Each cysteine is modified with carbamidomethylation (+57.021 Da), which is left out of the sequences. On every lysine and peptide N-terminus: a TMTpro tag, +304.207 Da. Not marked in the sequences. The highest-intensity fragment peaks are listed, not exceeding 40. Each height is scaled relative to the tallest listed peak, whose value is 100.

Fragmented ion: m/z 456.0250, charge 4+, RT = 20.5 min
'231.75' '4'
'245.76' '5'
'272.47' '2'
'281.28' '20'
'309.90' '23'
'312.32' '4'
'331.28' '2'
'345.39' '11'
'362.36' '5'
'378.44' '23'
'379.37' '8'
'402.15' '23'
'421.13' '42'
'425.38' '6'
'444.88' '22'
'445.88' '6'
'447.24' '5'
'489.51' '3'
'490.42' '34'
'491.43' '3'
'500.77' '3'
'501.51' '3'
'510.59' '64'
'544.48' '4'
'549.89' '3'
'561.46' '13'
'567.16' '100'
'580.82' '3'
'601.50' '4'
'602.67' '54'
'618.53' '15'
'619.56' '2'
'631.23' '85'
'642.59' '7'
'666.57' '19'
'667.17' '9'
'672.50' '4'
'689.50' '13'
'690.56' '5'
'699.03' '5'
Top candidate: GQAGALERPVLIHR
Chance of being right: 99%
Alternatives: -
Modified residues: only the fixed ones | Formula: C74[13C]7H138N24[15N]2O21 | Calculated mass: 1820.0705 Da | Matched intensity: 91% | Backbone bonds with an ion: 9 of 13 | Protein: Threonine--tRNA ligase, mitochondrial (TARS2, Q9BW92) | Location: 573-586 | Measured neutral mass: 1820.071 Da | Order taken from the database: E7-V10, H13-R14
Ion assignments: y_9++ = 567.16, y_11++ = 631.23, y_8++ = 510.59, y_10++ = 602.67, y_11+++ = 421.13, b_2 = 490.42, b_4++ = 309.90, y_9+++ = 378.44, y_10+++ or b_6++ = 402.15, y_12+++ = 444.88, b_3++ = 281.28, y_12++ = 666.57, b_4 = 618.53, b_5 = 689.50, b_3 = 561.46, b_5++ = 345.39, b_10++ = 642.59, y_3 = 425.38, b_11++ = 699.03, b_1 = 362.36, b_5 isotope = 690.56, y_2 = 312.32, b_4-NH3 = 601.50, b_5-NH3 = 672.50, b_2 isotope = 491.43

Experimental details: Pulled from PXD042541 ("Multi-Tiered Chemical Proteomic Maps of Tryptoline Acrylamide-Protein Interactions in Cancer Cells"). Organism: Homo sapiens. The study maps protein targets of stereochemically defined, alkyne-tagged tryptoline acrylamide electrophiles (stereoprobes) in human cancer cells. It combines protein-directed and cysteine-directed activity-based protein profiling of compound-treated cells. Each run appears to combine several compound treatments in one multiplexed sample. Human cancer cells treated with alkynylated stereoprobes; labelled proteins enriched and analysed by multiplexed chemoproteomic LC-MS/MS on Orbitrap Fusion/Eclipse. Experimental condition: strain: Ramos; material: cells. Digestion protease: trypsin. For these spectra the fragmentation method was CID. Fragment m/z values are accurate only to about 0.5.